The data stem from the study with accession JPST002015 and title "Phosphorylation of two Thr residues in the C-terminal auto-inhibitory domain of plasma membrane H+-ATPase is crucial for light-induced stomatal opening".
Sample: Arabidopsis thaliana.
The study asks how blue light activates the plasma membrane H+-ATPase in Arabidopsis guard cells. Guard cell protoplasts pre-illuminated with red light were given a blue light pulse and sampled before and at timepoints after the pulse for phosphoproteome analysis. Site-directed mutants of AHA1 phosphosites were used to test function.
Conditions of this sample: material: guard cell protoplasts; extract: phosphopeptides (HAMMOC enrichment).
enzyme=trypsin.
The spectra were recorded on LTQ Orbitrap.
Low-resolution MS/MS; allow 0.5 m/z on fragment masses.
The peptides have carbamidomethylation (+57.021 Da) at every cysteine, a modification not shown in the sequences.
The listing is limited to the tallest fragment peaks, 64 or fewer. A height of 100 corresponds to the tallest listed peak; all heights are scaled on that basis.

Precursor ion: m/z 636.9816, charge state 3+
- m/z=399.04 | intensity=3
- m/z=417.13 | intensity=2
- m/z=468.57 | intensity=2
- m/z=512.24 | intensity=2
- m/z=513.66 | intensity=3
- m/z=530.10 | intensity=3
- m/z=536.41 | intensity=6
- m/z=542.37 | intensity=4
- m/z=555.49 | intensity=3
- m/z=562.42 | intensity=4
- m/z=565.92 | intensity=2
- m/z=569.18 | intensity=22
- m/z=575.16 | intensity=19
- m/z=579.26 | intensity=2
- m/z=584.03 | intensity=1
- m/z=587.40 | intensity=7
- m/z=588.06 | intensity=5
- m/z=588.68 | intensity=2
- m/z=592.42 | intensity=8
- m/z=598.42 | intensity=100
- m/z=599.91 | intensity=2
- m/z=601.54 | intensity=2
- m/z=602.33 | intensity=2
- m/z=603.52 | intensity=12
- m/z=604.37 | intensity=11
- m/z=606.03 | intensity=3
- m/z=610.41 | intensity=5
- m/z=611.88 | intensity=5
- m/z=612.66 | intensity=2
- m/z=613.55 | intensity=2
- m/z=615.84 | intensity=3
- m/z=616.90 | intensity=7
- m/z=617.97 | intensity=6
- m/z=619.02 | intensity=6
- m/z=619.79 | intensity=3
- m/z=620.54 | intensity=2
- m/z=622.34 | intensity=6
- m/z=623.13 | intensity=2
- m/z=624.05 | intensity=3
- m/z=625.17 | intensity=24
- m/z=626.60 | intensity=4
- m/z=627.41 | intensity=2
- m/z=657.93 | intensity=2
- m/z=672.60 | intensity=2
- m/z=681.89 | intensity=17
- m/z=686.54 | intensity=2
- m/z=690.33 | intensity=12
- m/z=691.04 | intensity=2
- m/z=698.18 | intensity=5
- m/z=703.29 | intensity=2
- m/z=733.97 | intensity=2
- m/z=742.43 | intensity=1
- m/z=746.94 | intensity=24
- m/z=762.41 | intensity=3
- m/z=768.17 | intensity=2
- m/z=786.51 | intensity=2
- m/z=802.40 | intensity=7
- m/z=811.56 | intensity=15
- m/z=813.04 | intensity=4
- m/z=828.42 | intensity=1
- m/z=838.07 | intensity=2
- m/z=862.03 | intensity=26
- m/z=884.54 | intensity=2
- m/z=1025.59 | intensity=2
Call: DATEIQQPAAT[Phospho]DISIKK
Probability: 0.55
Next best: DATEIQQPAATDIS[Phospho]IKK (0.45)
Observed mass: 1907.923 Da
Peaks accounted for under the best match:
512.24 → b5-18
530.10 → b5
562.42 → y10^2+
569.18 → y15-18^3+
575.16 → y15^3+
598.42 → y16^3+
603.52 → b11^2+
690.33 → y12^2+
746.94 → y13^2+
762.41 → y14-98^2+
811.56 → y14^2+
813.04 → y15-98^2+
862.03 → y15^2+